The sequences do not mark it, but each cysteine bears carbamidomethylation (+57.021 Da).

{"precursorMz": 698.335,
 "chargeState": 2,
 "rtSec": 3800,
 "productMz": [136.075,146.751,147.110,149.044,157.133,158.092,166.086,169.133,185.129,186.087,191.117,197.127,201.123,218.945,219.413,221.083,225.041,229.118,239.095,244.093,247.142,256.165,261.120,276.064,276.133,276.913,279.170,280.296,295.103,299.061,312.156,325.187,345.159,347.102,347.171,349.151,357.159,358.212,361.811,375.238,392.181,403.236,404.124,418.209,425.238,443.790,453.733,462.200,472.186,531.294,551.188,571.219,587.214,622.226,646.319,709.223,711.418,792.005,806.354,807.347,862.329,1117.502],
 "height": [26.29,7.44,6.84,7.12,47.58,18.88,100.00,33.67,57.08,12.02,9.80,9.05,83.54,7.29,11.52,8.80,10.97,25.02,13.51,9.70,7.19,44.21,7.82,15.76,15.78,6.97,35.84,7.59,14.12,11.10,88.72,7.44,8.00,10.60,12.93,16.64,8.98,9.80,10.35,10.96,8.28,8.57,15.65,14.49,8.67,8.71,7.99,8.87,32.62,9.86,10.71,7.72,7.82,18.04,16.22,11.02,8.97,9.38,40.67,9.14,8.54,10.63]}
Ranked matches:
#1 AIAFQDCPVDLF, secure
PTMs: only the fixed ones | Calculated mass: 1394.6540 Da | Intensity explained: 50% | Backbone bonds with an ion: 8 of 11 | Protein match: Collagen alpha-1(VI) chain (Col6a1, Q04857) | Residues: 27-38 | Organism: Mus musculus | Observed mass: 1394.655 Da | Order not fixed by the main ion series: A1-I2, P8-D10
Annotation: {"a2": 157.133, "y1": 166.086, "b2": 185.129, "b3": 256.165, "y2": 279.170, "int(PVD)": 312.156, "int(AFQ)": 347.171, "int(CPV)": 357.159, "a4": 375.238, "b4": 403.236, "int(QDC)": 404.124, "int(PVDL)": 425.238, "int(AFQD)": 462.200, "int(DCPV)": 472.186, "b5": 531.294, "int(FQDC)": 551.188, "b6": 646.319, "b7": 806.354, "b10": 1117.502}

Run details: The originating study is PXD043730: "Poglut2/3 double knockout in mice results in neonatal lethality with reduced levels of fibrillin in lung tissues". The biological source of the sample is Mus musculus. The enzyme used for digestion was trypsin. Fragment spectra were generated by HCD and measured on Q Exactive.